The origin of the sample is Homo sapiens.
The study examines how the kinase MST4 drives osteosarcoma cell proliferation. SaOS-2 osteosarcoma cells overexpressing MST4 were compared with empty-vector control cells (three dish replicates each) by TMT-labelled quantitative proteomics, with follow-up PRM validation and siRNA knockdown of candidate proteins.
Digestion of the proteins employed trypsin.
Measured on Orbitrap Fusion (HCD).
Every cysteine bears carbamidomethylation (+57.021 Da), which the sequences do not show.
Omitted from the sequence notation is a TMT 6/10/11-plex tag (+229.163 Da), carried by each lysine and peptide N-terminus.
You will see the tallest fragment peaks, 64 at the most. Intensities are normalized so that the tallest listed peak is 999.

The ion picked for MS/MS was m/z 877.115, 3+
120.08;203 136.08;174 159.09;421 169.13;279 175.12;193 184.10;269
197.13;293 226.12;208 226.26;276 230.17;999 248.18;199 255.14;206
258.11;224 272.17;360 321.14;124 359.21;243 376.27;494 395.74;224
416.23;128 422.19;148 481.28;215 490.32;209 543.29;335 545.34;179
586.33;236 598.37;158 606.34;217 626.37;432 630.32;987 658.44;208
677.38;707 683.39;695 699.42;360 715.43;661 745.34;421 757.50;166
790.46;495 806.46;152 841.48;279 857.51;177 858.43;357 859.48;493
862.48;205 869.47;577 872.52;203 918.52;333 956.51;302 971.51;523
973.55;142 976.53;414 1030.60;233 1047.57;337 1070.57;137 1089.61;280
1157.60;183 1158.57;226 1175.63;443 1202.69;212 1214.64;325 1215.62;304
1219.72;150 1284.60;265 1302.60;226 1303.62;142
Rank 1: EGPLGWSSDGSLGSVLLDSPSSPR
Match confidence: firm, 99%
Matched intensity: 45%
Organism: Homo sapiens
Order not shown by the fragments: P3-L4, S8-D9, G10-S11, P20-S22
Matched peaks: whole tag at 230.17 | y6 at 630.32 | b5 at 683.39 | b6 at 869.47 | y9 at 971.51 | b4 at 626.37 | imm. W at 159.09 | y7 at 745.34 | y2 at 272.17 | y8 at 858.43 | y5 at 543.29 | y12 at 1214.64 | b7 at 956.51 | a6 at 841.48 | b11-H2O at 1284.60 | b1 at 359.21 | b9 at 1158.57 | b11 at 1302.60 | y2-NH3 at 255.14 | y1 at 175.12 | y11 at 1157.60 | a4 at 598.37 | y10 at 1070.57 | b2 at 416.23